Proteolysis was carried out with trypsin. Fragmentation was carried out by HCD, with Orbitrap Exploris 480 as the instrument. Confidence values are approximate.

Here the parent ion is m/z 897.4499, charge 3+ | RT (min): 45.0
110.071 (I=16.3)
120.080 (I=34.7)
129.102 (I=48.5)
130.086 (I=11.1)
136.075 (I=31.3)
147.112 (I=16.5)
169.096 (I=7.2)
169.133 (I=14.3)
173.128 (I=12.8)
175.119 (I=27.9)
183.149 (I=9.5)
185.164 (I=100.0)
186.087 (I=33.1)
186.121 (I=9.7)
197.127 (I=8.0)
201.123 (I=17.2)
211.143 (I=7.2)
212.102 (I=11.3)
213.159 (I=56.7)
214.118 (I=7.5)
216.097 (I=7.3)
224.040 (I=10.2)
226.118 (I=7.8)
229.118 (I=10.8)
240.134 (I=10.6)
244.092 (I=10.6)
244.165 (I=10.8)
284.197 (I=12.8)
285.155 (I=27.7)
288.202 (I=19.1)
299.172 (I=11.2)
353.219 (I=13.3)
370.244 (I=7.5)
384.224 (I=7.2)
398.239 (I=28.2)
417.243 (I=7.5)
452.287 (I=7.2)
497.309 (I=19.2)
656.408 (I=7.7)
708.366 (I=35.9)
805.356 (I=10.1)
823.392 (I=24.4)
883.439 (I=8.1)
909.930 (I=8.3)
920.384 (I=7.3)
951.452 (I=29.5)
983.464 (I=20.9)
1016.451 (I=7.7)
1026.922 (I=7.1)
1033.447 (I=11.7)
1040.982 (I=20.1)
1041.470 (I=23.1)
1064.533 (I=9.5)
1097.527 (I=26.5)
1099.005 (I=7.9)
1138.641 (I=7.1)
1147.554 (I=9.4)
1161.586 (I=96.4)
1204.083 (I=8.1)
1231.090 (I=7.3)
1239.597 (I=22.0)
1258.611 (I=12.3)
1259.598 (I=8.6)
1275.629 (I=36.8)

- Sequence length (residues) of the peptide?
  23 residues long.

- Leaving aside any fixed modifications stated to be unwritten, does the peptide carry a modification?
  No, none to report.

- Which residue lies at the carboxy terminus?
  Arginine, i.e. R.

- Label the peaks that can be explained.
  175.119 (y1 +R); 288.202 (y2 +I); 417.243 (y3 +E); 708.366 (y5 +YQ); 823.392 (y6 +D); 951.452 (y7 +Q); 1064.533 (y8 +L); 1161.586 (y9 +P); 1275.629 (y10 +N); 909.930 (y15 2+); 983.464 (y16 2+ +F); 1040.982 (y17 2+ +D); 1097.527 (y18 2+ +I); 1204.083 (y20 2+ +NV); 1239.597 (y21 2+ +A); 213.159 (b2 +VI); 284.197 (b3 +A); 398.239 (b4 +N); 497.309 (b5 +V); 1258.611 (b22 2+); 1231.090 (y21-NH3 2+); 185.164 (a2); 370.244 (a4); 183.149 (int PL-CO); 186.087 (int AN); 186.121 (int NV-CO); 201.123 (int ID-CO); 211.143 (int PL); 212.102 (int NP); 214.118 (int NV); 216.097 (int EN-CO); 229.118 (int ID); 244.092 (int EN); 285.155 (int ANV); 299.172 (int IAN); 120.080 (immonium F); 136.075 (immonium Y)

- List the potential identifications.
  VIANVIDFGDENKNPLQDYQEIR - 0.99

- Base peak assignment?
  m/z 185.164 is labelled a2, which refers to the first 2 residues (VI), charge 1+, minus CO.

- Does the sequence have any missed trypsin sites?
  Yes, 1; the enzyme did not cut after K13.

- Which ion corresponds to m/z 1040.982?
  The peak at m/z 1040.982 comes from y17 2+, that is, the last 17 residues (DFGDENKNPLQDYQEIR), charge 2+.